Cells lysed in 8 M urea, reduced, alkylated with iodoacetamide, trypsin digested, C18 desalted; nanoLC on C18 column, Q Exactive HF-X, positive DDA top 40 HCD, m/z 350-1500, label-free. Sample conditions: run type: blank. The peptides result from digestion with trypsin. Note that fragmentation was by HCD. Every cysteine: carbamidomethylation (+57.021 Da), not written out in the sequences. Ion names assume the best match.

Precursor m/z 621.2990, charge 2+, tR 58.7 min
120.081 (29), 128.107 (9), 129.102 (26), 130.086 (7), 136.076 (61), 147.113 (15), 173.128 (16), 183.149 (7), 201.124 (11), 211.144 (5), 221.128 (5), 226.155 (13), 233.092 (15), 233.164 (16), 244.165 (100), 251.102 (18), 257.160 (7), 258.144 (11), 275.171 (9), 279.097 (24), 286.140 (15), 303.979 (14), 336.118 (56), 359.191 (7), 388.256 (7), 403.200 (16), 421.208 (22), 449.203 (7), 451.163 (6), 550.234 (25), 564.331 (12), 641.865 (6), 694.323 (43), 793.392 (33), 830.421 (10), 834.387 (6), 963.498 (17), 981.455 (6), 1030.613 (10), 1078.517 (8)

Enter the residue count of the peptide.
The peptide is 11 residues long.

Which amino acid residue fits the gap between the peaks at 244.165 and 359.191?
The spacing comes out at 115.026. That corresponds to aspartate (D), residue mass 115.027.

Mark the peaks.
ion	m/z
y1	147.113
y2	244.165
y3	359.191
y6	694.323
y7	793.392
y9	963.498
y10	1078.517
b2	279.097
b3	336.118
b4	449.203
y1-H2O	129.102
y1-NH3	130.086
y2-H2O	226.155
a2	251.102
a4	421.208
internal DGL	286.140
internal GMFD	451.163
imm. F	120.081
imm. Y	136.076

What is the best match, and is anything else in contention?
* YDGLVGMFDPK 0.99

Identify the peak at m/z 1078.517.
At m/z 1078.517: y10, corresponding to the last 10 residues (DGLVGMFDPK), charge 1+.